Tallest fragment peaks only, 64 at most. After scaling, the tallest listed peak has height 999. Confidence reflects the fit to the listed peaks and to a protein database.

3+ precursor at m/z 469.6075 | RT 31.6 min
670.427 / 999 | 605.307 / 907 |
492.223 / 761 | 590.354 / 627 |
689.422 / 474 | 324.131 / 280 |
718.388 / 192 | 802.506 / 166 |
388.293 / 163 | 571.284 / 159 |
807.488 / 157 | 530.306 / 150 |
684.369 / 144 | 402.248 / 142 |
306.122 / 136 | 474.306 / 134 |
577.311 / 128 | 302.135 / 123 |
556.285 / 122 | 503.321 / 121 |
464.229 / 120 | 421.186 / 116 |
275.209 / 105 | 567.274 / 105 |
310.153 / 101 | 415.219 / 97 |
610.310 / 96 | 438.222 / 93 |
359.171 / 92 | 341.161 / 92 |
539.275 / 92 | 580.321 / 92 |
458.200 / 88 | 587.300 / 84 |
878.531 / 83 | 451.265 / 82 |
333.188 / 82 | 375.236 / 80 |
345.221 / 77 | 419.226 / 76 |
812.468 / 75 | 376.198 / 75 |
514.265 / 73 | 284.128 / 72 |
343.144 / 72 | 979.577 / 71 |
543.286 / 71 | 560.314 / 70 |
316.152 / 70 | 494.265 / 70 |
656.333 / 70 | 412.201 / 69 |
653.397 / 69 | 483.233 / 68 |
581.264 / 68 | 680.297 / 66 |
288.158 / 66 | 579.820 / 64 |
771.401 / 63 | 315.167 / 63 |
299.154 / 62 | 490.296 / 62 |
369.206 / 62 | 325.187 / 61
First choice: HADPALLVSDLKK
Est. probability: 99%
PTMs: none
Molecular formula: C63H107N17O19
Calculated monoisotopic mass: 1405.7929 Da
Bonds covered: 9 of 12
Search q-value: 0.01
Neutral mass: 1405.801 Da
Order taken from the database: H1-D3
Peak labels: 275.209: y2; 388.293: y3; 503.321: y4; 590.354: y5; 689.422: y6; 802.506: y7; 324.131: b3; 421.186: b4; 492.223: b5; 605.307: b6; 718.388: b7; 306.122: b3-18; 587.300: b6-18; 464.229: a5; 577.311: a6; 284.128: int(ADP); 302.135: int(VSD); 316.152: int(SDL); 415.219: int(LVSD)

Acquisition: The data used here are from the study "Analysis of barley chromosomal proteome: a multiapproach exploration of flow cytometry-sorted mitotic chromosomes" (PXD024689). Sample organism: Hordeum vulgare. The study characterises the proteome of barley mitotic metaphase chromosomes purified by flow cytometric sorting, testing several nuclease-assisted protein extraction and peptide fractionation protocols. Enrichment of chromosomal proteins was assessed against the original root-tip homogenate and the chromosome-depleted fraction. Recorded for this sample: strain: Morex. The protease used was trypsin. Instrument: maXis.